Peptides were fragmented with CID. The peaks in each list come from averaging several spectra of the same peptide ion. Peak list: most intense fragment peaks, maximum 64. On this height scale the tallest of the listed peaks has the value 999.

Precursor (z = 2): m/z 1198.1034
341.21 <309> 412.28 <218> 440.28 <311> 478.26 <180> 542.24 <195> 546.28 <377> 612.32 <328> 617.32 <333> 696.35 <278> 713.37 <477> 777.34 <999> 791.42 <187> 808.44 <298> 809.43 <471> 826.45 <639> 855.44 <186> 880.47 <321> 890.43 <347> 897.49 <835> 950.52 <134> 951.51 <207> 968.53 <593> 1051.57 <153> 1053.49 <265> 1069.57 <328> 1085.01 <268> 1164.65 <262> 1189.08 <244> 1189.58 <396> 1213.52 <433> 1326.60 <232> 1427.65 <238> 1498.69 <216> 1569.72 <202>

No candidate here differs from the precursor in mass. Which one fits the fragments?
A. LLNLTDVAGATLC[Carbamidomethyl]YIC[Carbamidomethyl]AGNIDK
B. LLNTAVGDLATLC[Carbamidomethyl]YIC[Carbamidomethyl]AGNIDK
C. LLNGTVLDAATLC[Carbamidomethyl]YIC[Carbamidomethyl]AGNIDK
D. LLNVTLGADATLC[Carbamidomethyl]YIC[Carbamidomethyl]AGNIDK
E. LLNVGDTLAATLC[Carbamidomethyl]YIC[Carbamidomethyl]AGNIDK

Candidate E, LLNVGDTLAATLC[Carbamidomethyl]YIC[Carbamidomethyl]AGNIDK. The b and y ion matches total 14 for A, 14 for B, 16 for C, 15 for D and 19 for E.

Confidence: almost certain
Annotated peaks: 546.28 (y5), 617.32 (y6), 777.34 (y7), 890.43 (y8), 1053.49 (y9), 1213.52 (y10), 1326.60 (y11), 1427.65 (y12), 1498.69 (y13), 1569.72 (y14), 1085.01 (y20(2+)), 341.21 (b3), 440.28 (b4), 612.32 (b6), 713.37 (b7), 826.45 (b8), 897.49 (b9), 968.53 (b10), 1069.57 (b11), 696.35 (b7-NH3), 808.44 (b8-H2O), 809.43 (b8-NH3), 880.47 (b9-NH3), 950.52 (b10-H2O), 951.51 (b10-NH3), 1051.57 (b11-H2O), 1164.65 (b12-H2O), 412.28 (a4), 1189.08 (parent-H2O(2+)), 1189.58 (parent-NH3(2+))